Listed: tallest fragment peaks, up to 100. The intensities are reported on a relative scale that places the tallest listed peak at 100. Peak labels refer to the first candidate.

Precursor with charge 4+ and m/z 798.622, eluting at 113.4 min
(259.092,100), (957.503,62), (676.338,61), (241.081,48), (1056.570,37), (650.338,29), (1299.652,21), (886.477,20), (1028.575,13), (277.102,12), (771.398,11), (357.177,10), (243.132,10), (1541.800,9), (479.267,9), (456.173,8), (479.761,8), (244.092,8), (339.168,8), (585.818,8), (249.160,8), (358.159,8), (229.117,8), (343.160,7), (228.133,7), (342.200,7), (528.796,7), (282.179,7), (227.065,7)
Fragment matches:
- 277.102: y2 +EE
- 676.338: b5
- 886.477: b7 +PL
- 957.503: b8 +A
- 479.267: b8++
- 1056.570: b9 +V
- 528.796: b9++
- 585.818: b10++ +N
- 1299.652: b11 +E
- 650.338: b11++
- 1541.800: b13 +IE
- 771.398: b13++
- 259.092: y2-H2O
- 358.159: y3-H2O
- 228.133: int(NL)
- 229.117: int(EV)
- 243.132: int(LE)
- 244.092: int(NE)
- 282.179: int(PLA)
- 339.168: int(NLE-H2O)
- 342.200: int(IEV)
- 343.160: int(VNE)
- 357.177: int(NLE)
Potential peptides:
#1 YRNLEPLAVNEIEVIEDSEEQEDTVEE (confidence 90%)
Formula: C135H211N33O56
Calculated mass: 3190.4677 Da
Matched intensity: 84%
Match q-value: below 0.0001
Protein match: DNA-directed RNA polymerase subunit beta' (rpoC, Q8DS47)
Position in protein: 1183-1209
Residues whose order the peaks leave open: Y1-E5, P6-L7, I12-E13, V14-V25

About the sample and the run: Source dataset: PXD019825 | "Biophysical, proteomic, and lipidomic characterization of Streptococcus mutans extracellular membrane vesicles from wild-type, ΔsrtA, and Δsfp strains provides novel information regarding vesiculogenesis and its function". In terms of species, the sample is from Streptococcus mutans serotype C. Conditions of this sample: material: cytoplasmic membrane; medium: Terleckyj defined medium; genotype: sfp deletion. enzyme=trypsin. Note that the instrument was Q Exactive HF.